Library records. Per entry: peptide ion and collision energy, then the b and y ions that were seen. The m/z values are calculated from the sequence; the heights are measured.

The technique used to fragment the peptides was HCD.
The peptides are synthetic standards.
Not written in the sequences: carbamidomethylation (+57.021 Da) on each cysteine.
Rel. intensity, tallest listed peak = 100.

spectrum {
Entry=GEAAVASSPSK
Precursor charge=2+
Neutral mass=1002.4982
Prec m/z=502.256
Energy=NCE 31
Ion m/z, height (%), annotation
147.1128, 22, y1
187.0713, 53, b2
234.1448, 4, y2
258.1085, 58, b3
329.1456, 32, b4
331.1976, 35, y3
338.1872, 5, y7^2+
418.2296, 14, y4
428.2140, 8, b5
505.2617, 29, y5
576.2988, 100, y6
675.3672, 74, y7
746.4043, 39, y8
817.4414, 41, y9
}

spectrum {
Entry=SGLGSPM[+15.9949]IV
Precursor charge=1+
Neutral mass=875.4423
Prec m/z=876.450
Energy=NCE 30
Ion m/z, height (%), annotation
231.1703, 2, y2
258.1448, 1, b3
315.1663, 1, b4
378.2057, 6, y3
402.1983, 3, b5
475.2585, 100, y4
499.2511, 2, b6
562.2905, 6, y5
646.2865, 6, b7
732.3961, 2, y7
759.3705, 6, b8
}

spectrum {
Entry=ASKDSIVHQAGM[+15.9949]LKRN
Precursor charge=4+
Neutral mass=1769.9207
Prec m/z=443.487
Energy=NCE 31
Ion m/z, height (%), annotation
133.0608, 23, y1
159.0764, 21, b2
265.6741, 7, y4^2+
287.1714, 2, b3
289.1619, 12, y2
339.1918, 3, y5^2+
357.5223, 48, y9^3+
367.7025, 4, y6^2+
390.5451, 18, y10^3+
402.1983, 16, b4
403.2211, 23, y7^2+
417.2568, 18, y3
419.7245, 12, b8^2+
428.2398, 27, y11^3+
457.2505, 20, y12^3+
467.2504, 43, y8^2+
483.7538, 10, b9^2+
489.2303, 13, b5
495.5928, 86, y13^3+
519.2723, 7, b10^2+
530.3409, 16, y4
535.7798, 100, y9^2+
538.2911, 37, y14^3+
547.7831, 10, b11^2+
567.3018, 28, y15^3+
585.3140, 37, y10^2+
602.3144, 35, b6
641.8561, 8, y11^2+
677.3763, 8, y5
685.3721, 13, y12^2+
701.3828, 16, b7
734.3978, 19, y6
742.8856, 30, y13^2+
805.4349, 16, y7
933.4935, 10, y8
}

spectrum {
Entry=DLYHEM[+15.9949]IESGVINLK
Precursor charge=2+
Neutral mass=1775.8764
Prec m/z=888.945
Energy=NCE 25
Ion m/z, height (%), annotation
147.1128, 13, y1
229.1183, 5, b2
260.1969, 17, y2
374.2398, 42, y3
392.1816, 2, b3
487.3239, 21, y4
529.2405, 29, b4
586.3923, 2, y5
596.2530, 5, b10^2+
643.4138, 7, y6
645.7872, 15, b11^2+
658.2831, 24, b5
693.3583, 100, y12^2+
702.3292, 7, b12^2+
730.4457, 17, y7
759.3506, 9, b13^2+
774.8900, 53, y13^2+
805.3185, 14, b6
815.8927, 19, b14^2+
831.4320, 26, y14^2+
859.4883, 16, y8
918.4026, 17, b7
972.5724, 12, y9
1047.4452, 13, b8
1119.6078, 14, y10
1134.4772, 3, b9
1191.4987, 6, b10
1248.6504, 17, y11
1290.5671, 15, b11
1385.7094, 3, y12
1403.6511, 7, b12
1517.6941, 1, b13
}

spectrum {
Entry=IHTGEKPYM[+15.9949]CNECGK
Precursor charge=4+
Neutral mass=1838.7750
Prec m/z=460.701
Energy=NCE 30
Ion m/z, height (%), annotation
147.1128, 36, y1
204.1343, 49, y2
251.1503, 94, b2
352.1979, 15, b3
358.5077, 3, b9^3+
364.1649, 75, y3
382.2085, 5, b7^2+
463.7402, 100, b8^2+
493.2075, 38, y4
537.2579, 27, b9^2+
538.2620, 25, b5
607.2504, 16, y5
617.2732, 6, b10^2+
666.3569, 5, b6
674.2947, 4, b11^2+
767.2811, 6, y6
}

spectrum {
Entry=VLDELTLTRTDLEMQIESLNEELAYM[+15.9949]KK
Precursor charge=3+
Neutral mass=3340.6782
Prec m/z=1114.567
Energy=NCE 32
Ion m/z, height (%), annotation
147.1128, 50, y1
213.1598, 45, b2
275.2078, 15, y2
328.1867, 50, b3
422.2432, 40, y3
457.2293, 70, b4
570.3134, 25, b5
585.3065, 45, y4
656.3436, 60, y5
671.3610, 35, b6
685.8799, 20, b12^2+
750.4012, 40, b13^2+
769.4277, 45, y6
792.4029, 30, y13^2+
879.9507, 20, b15^2+
898.4703, 40, y7
1041.5939, 35, b9
1044.5302, 30, b18^2+
1141.5558, 70, y9
1257.6685, 40, b11
1341.6719, 50, y11
1343.6782, 40, b23^2+
1370.7526, 20, b12
1499.7952, 100, b13
1583.7986, 20, y13
1630.8357, 30, b14
1758.8943, 25, b15
}

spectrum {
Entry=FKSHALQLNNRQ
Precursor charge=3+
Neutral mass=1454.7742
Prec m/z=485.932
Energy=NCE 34
Ion m/z, height (%), annotation
147.0764, 100, y1
250.6344, 4, b4^2+
276.1707, 7, b2
286.1530, 13, b5^2+
303.1775, 6, y2
342.6950, 10, b6^2+
406.7243, 8, b7^2+
417.2205, 19, y3
443.2487, 7, y7^2+
463.2664, 5, b8^2+
531.2634, 61, y4
547.2967, 5, y9^2+
571.2987, 12, b5
590.8127, 4, y10^2+
644.3475, 52, y5
654.8602, 8, y11^2+
655.3598, 6, b11^2+
772.4060, 23, y6
812.4413, 6, b7
885.4901, 9, y7
956.5272, 8, y8
}

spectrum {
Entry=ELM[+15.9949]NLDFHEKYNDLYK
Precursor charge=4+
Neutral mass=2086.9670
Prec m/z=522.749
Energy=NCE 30
Ion m/z, height (%), annotation
147.1128, 37, y1
243.1339, 4, b2
310.1761, 25, y2
403.8681, 28, y9^3+
423.2602, 24, y3
452.8909, 89, y10^3+
491.2332, 63, y11^3+
528.9279, 48, y12^3+
536.7691, 15, y8^2+
538.2871, 13, y4
566.9423, 17, y13^3+
605.2986, 48, y9^2+
615.9540, 23, y14^3+
652.3301, 18, y5
678.8328, 49, y10^2+
736.3463, 100, y11^2+
792.8883, 52, y12^2+
815.3934, 28, y6
849.9097, 21, y13^2+
943.4883, 11, y7
1072.5310, 4, y8
}

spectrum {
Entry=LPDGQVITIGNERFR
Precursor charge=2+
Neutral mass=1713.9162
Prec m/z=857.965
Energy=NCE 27
Ion m/z, height (%), annotation
175.1190, 5, y1
322.1874, 2, y2
478.2885, 5, y3
511.2511, 3, b5
553.3093, 1, y9^2+
602.8435, 1, y10^2+
610.3195, 5, b6
666.8727, 1, y11^2+
695.3835, 100, y12^2+
723.4036, 2, b7
752.8970, 23, y13^2+
778.3954, 2, y6
801.4233, 8, y14^2+
891.4796, 1, y7
937.5353, 2, b9
992.5272, 2, y8
1105.6113, 3, y9
1237.6423, 1, b12
1540.8118, 1, b14
}

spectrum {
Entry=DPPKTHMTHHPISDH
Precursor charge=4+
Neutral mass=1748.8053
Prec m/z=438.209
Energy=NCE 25
Ion m/z, height (%), annotation
156.0768, 9, y1
213.0870, 6, b2
271.1037, 2, y2
284.6399, 33, y5^2+
353.1694, 6, y6^2+
358.1357, 5, y3
358.8310, 2, y9^3+
394.8539, 2, b10^3+
421.6988, 2, y7^2+
438.1999, 67, y11^3+
471.2198, 3, y4
472.2227, 6, y8^2+
480.8982, 4, y12^3+
493.9102, 3, b13^3+
513.2491, 100, y13^3+
523.2478, 2, b9^2+
537.7429, 5, y9^2+
545.6000, 8, y14^3+
568.2725, 16, y5
591.7773, 3, b10^2+
606.2723, 3, y10^2+
656.7962, 7, y11^2+
705.3315, 1, y6
}

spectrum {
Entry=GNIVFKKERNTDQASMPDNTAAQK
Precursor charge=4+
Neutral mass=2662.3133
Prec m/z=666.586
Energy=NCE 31
Ion m/z, height (%), annotation
147.1128, 20, y1
172.0717, 47, b2
275.1714, 9, y2
285.1557, 60, b3
346.2085, 17, y3
384.2242, 18, b4
417.2456, 18, y4
422.7116, 71, y8^2+
468.2528, 2, b12^3+
488.2318, 6, y9^2+
518.2933, 14, y5
531.2925, 4, b5
632.3362, 26, y6
701.8755, 26, b12^2+
747.3632, 35, y7
765.9048, 24, b13^2+
801.4233, 29, b14^2+
831.4236, 4, y22^3+
844.4159, 100, y8
844.9394, 41, b15^2+
910.4596, 10, b16^2+
975.4564, 4, y9
1062.4884, 4, y10
1140.5555, 6, y20^2+
}